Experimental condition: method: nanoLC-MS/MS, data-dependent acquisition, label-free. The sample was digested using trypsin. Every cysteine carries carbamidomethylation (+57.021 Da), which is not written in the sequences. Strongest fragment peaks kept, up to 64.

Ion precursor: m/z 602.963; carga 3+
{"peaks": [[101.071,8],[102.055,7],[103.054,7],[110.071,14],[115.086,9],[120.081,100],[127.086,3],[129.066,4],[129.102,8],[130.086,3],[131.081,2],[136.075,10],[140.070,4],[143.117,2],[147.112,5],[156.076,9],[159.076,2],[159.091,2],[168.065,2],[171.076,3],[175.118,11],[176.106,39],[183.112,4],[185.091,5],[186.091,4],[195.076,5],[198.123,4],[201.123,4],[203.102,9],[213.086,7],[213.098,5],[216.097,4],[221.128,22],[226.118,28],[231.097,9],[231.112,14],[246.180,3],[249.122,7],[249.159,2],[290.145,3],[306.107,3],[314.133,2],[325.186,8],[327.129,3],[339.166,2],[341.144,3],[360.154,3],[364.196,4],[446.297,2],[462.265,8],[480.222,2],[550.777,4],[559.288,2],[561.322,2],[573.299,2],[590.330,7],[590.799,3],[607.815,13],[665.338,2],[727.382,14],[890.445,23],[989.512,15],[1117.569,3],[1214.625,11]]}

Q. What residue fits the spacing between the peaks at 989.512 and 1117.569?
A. Subtraction gives 128.057, which matches the residue mass of glutamine (Q) (128.059).

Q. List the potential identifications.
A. FTETNPQVYHQSSLR [0.99]

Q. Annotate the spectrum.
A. 101.07 is imm. Q, 102.06 is imm. E, 110.07 is imm. H, 120.08 is imm. F, 136.08 is imm. Y, 175.12 is y1, 183.11 is int SL-H2O, 198.12 is int PQ-CO, 201.12 is int SL, 203.10 is int TE-CO, 213.09 is int TE-H2O, 216.10 is int TN, 221.13 is a2, 226.12 is int PQ, 231.10 is int TE, 231.11 is b2-H2O, 249.12 is b2, 325.19 is int PQV, 360.15 is b3-H2O, 364.20 is y6(2+), 462.27 is y4, 550.78 is y9-NH3(2+), 559.29 is y9(2+), 573.30 is y5-NH3, 607.82 is y10(2+), 727.38 is y6, 890.45 is y7, 989.51 is y8, 1117.57 is y9, 1214.63 is y10